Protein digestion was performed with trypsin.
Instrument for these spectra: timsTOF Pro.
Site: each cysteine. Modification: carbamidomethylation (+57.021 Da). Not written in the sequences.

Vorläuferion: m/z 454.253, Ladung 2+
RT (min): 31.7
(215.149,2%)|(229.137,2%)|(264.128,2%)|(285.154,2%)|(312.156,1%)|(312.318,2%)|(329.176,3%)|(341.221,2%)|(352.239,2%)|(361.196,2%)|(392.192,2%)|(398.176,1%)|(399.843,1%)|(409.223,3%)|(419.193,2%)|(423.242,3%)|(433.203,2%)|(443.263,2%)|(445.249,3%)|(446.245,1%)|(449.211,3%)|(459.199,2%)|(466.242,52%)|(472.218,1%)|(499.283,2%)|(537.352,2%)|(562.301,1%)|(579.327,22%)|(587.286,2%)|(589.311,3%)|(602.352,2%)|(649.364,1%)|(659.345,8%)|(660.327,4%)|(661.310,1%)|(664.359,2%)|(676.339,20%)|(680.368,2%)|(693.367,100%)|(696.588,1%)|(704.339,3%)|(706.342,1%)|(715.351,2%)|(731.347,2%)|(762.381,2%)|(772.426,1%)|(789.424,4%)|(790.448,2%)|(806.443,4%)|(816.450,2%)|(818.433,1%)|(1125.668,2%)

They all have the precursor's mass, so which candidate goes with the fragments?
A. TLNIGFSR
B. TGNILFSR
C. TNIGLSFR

Option: A; peptide: TLNIGFSR.

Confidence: 99%
Labelled peaks: 285.154 (NIG internal) | 312.156 (b3-NH3) | 329.176 (b3) | 392.192 (y3-NH3) | 409.223 (y3) | 445.249 (precursor-H2O^2) | 449.211 (y4-NH3) | 466.242 (y4) | 499.283 (b5) | 562.301 (y5-NH3) | 579.327 (y5) | 676.339 (y6-NH3) | 693.367 (y6) | 789.424 (y7-NH3) | 806.443 (y7)